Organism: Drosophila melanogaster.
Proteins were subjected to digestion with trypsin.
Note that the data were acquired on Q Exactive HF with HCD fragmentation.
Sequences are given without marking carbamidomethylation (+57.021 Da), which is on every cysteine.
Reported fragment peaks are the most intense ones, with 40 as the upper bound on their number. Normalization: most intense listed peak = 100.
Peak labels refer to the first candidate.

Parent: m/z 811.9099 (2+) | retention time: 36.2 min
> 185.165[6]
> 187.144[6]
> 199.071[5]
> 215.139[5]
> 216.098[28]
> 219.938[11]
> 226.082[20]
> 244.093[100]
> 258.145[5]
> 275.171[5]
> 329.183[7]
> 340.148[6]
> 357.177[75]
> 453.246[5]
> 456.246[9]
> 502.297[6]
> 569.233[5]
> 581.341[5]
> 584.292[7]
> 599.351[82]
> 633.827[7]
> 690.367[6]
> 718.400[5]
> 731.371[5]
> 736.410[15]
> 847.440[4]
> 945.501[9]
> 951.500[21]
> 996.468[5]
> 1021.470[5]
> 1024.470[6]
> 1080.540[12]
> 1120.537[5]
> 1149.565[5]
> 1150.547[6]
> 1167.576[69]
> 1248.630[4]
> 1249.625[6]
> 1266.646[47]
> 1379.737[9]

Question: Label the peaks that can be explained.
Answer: 244.093: b2 | 599.351: y6 | 357.177: b3 | 1167.576: y11 | 1266.646: y12 | 216.098: a2 | 951.500: y9 | 226.082: b2-H2O | 736.410: y7 | 1080.540: y10 | 456.246: b4 | 1379.737: y13 | 584.292: y11^2+ | 329.183: a3 | 633.827: y12^2+ | 1024.470: b9 | 1150.547: y11-NH3 | 690.367: y13^2+ | 340.148: b3-NH3 | 1249.625: y12-NH3 | 502.297: y5 | 275.171: y2 | 1149.565: y11-H2O | 258.145: y2-NH3 | 453.246: int(PGGLQ) | 996.468: a9 | 847.440: y8-NH3 | 1248.630: y12-H2O

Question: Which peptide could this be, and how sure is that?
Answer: NEIVSESQHPGGLQK
Posterior probability: 0.99
Not ruled out: -

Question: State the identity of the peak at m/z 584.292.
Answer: Peak m/z 584.292 -> y11^2+: the last 11 residues (SESQHPGGLQK), charge 2+.